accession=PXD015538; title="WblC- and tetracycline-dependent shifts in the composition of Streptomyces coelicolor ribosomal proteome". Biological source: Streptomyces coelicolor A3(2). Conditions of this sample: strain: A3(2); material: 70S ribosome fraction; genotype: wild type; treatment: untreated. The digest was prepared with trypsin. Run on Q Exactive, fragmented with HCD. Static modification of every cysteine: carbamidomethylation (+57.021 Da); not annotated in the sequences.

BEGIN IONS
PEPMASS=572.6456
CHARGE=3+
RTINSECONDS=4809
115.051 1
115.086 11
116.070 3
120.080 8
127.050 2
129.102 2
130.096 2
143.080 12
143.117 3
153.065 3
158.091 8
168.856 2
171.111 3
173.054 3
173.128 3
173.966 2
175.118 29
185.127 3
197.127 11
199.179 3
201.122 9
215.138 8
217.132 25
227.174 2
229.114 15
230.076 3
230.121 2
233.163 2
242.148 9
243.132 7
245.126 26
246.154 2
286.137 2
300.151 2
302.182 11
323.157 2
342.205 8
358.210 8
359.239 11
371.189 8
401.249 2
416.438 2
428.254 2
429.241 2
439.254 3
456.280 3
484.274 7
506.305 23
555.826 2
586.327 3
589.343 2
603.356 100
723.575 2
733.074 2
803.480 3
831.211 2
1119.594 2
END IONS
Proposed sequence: AAVELLDGGSTVPFIAR
ID confidence: near certain
PTMs: none; Theoretical neutral mass: 1714.9254 Da; Precursor error: -6.1 ppm; Bond coverage: 10 of 16; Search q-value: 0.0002; From protein: Transcriptional accessory protein (SCO6743, Q9X7P9); Position in protein: 26-42; Taxon: Streptomyces coelicolor; Observed mass: 1714.915 Da
Matched peaks: y1+ (175.118), y2+ (246.154), y3+ (359.239), y4+ (506.305), y5+ (603.356), y5++ (302.182), y7+ (803.480), b2+ (143.080), b3+ (242.148), b4+ (371.189), b5+ (484.274), y1-NH3+ (158.091), y5-NH3+ (586.327), a2+ (115.086), a5+ (456.280), internal-GG (115.051), internal-AV-CO (143.117), internal-AV (171.111), internal-DG (173.054), internal-TV-CO (173.128), internal-IA (185.127), internal-VP (197.127), internal-LL-CO (199.179), internal-TV (201.122), internal-EL-CO (215.138), internal-PF-CO (217.132), internal-LL (227.174), internal-DGG (230.076), internal-EL (243.132), internal-PF (245.126), internal-LDG (286.137), internal-AVE (300.151), internal-PFI (358.210), Imm-F (120.080)